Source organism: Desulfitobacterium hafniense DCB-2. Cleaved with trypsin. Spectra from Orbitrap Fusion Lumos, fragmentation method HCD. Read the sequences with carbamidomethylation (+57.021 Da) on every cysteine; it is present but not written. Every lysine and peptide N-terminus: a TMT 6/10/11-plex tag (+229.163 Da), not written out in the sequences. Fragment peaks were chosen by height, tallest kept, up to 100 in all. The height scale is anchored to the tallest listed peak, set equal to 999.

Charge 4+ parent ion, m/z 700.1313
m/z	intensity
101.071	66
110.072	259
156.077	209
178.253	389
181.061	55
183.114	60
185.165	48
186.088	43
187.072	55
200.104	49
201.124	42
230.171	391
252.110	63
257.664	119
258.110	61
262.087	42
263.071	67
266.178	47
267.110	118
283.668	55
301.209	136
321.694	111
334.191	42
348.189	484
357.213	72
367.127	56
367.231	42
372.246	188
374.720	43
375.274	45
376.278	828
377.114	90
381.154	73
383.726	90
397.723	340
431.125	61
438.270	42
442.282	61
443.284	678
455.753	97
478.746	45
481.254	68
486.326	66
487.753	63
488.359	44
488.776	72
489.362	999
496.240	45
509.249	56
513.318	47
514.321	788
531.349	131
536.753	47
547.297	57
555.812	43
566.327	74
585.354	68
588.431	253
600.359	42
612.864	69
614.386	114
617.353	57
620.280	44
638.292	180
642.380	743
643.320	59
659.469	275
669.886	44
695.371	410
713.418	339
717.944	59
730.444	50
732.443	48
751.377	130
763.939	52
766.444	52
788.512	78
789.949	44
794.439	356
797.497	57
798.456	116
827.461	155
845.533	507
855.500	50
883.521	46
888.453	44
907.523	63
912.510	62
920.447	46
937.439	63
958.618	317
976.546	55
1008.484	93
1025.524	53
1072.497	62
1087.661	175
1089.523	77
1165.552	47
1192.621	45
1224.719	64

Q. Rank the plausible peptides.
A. AAAAQANM[+15.9949]DIGSLNHEIGEAVIK (high, 99%)

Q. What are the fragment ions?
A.
- Imm-Q, 101.071
- Imm-H, 110.072
- internal SL-H2O, 183.114
- internal AN, 186.088
- internal GE, 187.072
- internal AQ, 200.104
- internal SL, 201.124
- tag ion, 230.171
- internal NH, 252.110
- internal GEA, 258.110
- internal NM[+15.9949], 262.087
- internal M[+15.9949]D, 263.071
- internal HE, 267.110
- b1, 301.209
- b2, 372.246
- y1, 376.278
- internal NM[+15.9949]D, 377.114
- internal NHE, 381.154
- b3, 443.284
- a4, 486.326
- y2, 489.362
- b4, 514.321
- y3, 588.431
- y9++, 612.864
- a5, 614.386
- b5, 642.380
- y4, 659.469
- y10++, 669.886
- b6, 713.418
- y5, 788.512
- y13-NH3++, 789.949
- y13++, 798.456
- b7, 827.461
- y6, 845.533
- y15++, 912.510
- b16++, 920.447
- y7, 958.618
- b9-CH4SO, 1025.524
- b9-NH3, 1072.497
- y8, 1087.661
- b9, 1089.523
- y9, 1224.719

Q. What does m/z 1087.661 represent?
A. Peak at m/z 1087.661, assigned y8: the last 8 residues (EIGEAVIK), charge 1+.

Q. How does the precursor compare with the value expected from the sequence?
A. Expected m/z 700.1284; deviation +4.1 ppm.

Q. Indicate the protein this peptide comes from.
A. Aspartate ammonia-lyase (Dhaf_4355, B8FVF8), residues 50 to 72.

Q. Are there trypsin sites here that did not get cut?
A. No, none.